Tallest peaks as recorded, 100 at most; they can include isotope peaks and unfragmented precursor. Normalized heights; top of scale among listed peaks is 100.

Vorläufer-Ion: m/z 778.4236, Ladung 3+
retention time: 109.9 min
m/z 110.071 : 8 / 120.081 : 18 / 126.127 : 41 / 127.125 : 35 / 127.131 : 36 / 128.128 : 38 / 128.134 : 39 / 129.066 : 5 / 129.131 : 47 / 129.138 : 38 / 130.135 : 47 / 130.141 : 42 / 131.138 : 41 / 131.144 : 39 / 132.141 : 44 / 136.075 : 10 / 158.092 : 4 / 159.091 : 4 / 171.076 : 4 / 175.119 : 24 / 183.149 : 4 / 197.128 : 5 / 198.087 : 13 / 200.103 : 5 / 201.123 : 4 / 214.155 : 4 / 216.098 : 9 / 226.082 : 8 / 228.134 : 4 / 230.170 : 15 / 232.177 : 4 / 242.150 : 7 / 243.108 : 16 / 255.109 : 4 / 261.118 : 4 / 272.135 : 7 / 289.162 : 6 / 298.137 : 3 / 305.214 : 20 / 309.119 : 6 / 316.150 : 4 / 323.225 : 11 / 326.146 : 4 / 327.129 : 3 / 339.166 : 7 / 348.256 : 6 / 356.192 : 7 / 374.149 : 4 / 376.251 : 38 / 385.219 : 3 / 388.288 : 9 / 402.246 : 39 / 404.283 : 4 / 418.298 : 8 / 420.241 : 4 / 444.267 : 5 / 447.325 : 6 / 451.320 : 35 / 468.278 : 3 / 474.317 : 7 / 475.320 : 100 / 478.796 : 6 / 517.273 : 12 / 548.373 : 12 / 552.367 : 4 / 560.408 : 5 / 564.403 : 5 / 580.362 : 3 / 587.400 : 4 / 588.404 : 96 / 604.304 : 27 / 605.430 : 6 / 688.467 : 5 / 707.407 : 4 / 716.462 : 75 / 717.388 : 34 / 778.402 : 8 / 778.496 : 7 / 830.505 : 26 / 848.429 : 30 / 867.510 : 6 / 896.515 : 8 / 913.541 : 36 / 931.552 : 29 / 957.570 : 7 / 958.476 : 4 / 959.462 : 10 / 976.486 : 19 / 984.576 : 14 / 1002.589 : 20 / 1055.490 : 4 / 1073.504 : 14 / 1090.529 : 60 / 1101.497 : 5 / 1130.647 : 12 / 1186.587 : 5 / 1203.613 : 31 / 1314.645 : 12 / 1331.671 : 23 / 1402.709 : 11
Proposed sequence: [TMTpro]-AVLQNTAQINQMLSDLNR
Confidence: 99%
Chemical formula: C92[13C]7H170N28[15N]2O32S | Mass error: -0.2 ppm | Intensity explained: 83% | Bonds covered: 17 of 17 | Protein's organism: Mus musculus | Order not fixed by the main ion series: none
Peak identities: y1 at 175.119; y2 at 289.162; y3 at 402.246; y4 at 517.273; y5 at 604.304; y6 at 717.388; y7 at 848.429; y8 at 976.486; y9 at 1090.529; y10 at 1203.613; y11 at 1331.671; y12 at 1402.709; b1 at 376.251; b2 at 475.320; b3 at 588.404; b4 at 716.462; b5 at 830.505; b6 at 931.552; b7 at 1002.589; b8 at 1130.647; y1-17 at 158.092; y2-17 at 272.135; y3-17 at 385.219; y8-18 at 958.476; y8-17 at 959.462; y9-17 at 1073.504; y10-17 at 1186.587; y11-17 at 1314.645; b6-18 at 913.541; b7-18 at 984.576; a1 at 348.256; a2 at 447.325; a3 at 560.408; a4 at 688.467; int. NT-18 at 198.087; int. AQ at 200.103; int. LS at 201.123; int. LQ-28 at 214.155; int. NT at 216.098; int. IN at 228.134; int. LQ at 242.150; int. QN at 243.108; int. LSD-18 at 298.137; int. LSD at 316.150; int. LQN at 356.192; int. NQM at 374.149; intact tag at 305.214; tag reporter at 126.127; tag reporter at 127.125; tag reporter at 127.131; tag reporter at 128.128; tag reporter at 128.134; tag reporter at 129.131; tag reporter at 129.138; tag reporter at 130.135; tag reporter at 130.141; tag reporter at 131.138; tag reporter at 131.144; tag reporter at 132.141

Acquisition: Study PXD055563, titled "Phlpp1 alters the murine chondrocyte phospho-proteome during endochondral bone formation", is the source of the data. The origin of the sample is Mus musculus. Recorded for this sample: material: chondrocytes; extract: total protein (unenriched); fraction: 01. Protease for the digest: trypsin. Mass spectrometer used: Orbitrap Fusion Lumos.